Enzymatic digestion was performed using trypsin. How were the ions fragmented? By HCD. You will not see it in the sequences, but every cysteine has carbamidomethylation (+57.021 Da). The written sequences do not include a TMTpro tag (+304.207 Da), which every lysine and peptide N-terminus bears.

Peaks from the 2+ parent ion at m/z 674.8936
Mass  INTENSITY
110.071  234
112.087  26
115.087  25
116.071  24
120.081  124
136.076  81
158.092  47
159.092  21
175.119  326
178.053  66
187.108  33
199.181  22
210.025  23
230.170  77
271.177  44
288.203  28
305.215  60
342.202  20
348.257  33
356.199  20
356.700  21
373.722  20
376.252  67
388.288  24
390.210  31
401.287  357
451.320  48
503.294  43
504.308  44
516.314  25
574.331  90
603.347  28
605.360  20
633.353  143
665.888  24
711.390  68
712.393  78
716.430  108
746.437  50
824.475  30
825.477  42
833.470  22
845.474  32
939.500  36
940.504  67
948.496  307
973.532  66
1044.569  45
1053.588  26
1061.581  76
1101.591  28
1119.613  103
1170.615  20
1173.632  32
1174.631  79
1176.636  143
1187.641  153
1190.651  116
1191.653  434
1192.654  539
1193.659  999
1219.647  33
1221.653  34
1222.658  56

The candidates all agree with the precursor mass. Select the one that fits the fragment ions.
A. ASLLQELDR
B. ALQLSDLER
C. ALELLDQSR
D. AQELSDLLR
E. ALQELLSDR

D: AQELSDLLR.

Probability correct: 99%
Interpreted peaks: 112.087: imm. R-NH3 | 158.092: y1-NH3+ | 175.119: y1+ | 271.177: y2-NH3+ | 288.203: y2+ | 305.215: tag ion | 342.202: DLL internal | 348.257: a1+ | 376.252: b1+ | 401.287: y3+ | 504.308: b2+ | 516.314: y4+ | 603.347: y5+ | 605.360: a3+ | 633.353: b3+ | 665.888: parent-H2O++ | 716.430: y6+ | 746.437: b4+ | 833.470: b5+ | 845.474: y7+ | 948.496: b6+ | 973.532: y8+ | 1061.581: b7+